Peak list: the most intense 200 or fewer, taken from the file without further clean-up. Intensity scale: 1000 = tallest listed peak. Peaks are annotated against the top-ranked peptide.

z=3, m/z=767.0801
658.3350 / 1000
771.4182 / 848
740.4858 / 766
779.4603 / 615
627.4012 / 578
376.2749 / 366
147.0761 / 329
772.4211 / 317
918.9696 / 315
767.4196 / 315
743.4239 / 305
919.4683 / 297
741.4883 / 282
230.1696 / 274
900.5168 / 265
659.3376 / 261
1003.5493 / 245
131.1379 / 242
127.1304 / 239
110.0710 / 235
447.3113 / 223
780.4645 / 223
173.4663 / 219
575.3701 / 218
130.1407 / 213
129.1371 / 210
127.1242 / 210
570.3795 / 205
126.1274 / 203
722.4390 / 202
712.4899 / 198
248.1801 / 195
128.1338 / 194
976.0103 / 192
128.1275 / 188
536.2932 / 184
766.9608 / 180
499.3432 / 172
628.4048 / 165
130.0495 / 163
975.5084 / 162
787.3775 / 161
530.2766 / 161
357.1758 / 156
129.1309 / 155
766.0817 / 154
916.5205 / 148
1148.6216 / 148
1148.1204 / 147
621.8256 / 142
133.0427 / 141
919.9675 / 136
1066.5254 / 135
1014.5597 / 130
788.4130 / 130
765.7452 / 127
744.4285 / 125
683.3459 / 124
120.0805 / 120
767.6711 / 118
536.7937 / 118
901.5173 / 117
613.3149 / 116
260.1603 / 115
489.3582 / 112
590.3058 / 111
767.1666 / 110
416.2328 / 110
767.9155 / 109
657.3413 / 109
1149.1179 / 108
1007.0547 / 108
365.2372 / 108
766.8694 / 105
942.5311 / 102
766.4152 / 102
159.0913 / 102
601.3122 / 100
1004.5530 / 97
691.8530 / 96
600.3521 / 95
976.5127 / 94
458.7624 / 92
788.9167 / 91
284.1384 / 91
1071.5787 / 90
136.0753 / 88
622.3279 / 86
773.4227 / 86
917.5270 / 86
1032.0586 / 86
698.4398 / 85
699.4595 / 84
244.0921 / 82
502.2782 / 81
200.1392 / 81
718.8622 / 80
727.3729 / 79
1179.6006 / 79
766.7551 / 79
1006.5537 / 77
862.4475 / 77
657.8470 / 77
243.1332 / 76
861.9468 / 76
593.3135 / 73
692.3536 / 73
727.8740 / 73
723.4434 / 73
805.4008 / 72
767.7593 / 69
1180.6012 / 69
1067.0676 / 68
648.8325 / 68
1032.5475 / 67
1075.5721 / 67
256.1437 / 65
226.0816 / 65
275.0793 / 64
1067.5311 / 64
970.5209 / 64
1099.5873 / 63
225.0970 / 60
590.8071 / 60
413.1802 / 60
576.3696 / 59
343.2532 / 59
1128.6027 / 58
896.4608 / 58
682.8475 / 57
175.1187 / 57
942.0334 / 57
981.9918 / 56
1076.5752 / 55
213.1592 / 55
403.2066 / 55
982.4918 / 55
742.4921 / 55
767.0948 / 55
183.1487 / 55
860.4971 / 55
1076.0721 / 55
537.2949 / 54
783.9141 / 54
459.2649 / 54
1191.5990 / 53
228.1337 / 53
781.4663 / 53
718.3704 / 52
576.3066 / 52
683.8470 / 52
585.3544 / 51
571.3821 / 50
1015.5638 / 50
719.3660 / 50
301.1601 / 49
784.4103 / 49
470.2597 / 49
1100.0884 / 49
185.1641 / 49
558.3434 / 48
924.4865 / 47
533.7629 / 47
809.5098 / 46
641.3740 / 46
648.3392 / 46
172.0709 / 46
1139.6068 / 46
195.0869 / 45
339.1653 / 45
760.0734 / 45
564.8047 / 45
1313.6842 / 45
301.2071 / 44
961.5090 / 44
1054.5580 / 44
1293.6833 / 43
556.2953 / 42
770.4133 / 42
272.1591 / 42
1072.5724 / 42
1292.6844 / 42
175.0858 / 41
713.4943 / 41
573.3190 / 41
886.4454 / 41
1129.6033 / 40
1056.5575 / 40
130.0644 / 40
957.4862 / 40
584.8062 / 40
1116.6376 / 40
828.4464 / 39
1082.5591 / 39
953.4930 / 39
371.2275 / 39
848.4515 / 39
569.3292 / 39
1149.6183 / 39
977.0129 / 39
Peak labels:
ion	m/z
y1	147.0761
y2	260.1603
b1	343.2532
b3	499.3432
b4	570.3795
b5	627.4012
b6	740.4858
b7	900.5168
b8	1014.5597
b9	1071.5787
b10	1128.6027
b13	1313.6842
y2-NH3	243.1332
y3-NH3	357.1758
b9-NH3	1054.5580
a6	712.4899
int. GGG	172.0709
int. GVA	228.1337
int. SAL	272.1591
int. SALV	371.2275
int. IENL	470.2597
C(cam) immonium	133.0427
intact tag	230.1696
reporter ion	126.1274
reporter ion	127.1242
reporter ion	127.1304
reporter ion	128.1275
reporter ion	128.1338
reporter ion	129.1309
reporter ion	129.1371
reporter ion	130.1407
reporter ion	131.1379
b4 iso1	571.3821
b5 iso1	628.4048
a6 iso1	713.4943
b6 iso1	741.4883
b6 iso2	742.4921
b7 iso1	901.5173
b8 iso1	1015.5638
b10 iso1	1129.6033
ID: [TMT6plex]-IGVAGIC[Carbamidomethyl]NGGGGASALVIENLQ 99%
Chemical formula: C95[13C]4H168N27[15N]O32S
Monoisotopic mass: 2298.2205 Da
Precursor mass error: -0.9 ppm
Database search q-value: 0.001
Protein: acetyl-CoA C-acetyltransferase (CTHT_0054890, G0SBV1)
Residues: 377-398
Precursor neutral mass: 2298.218 Da

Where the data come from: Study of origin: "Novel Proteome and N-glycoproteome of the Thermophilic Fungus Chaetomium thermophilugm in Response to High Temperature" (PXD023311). This one is from Thermochaetoides thermophila. Conditions of this sample: strain: CGMCC 3.17990; material: mycelium; medium: CCM medium; time: 3 days growth; temperature: 30, 50 and 55 °C mixed in one TMT set; fraction: 9. The protease used was trypsin. Fragment spectra were generated by HCD and measured on Q Exactive Plus.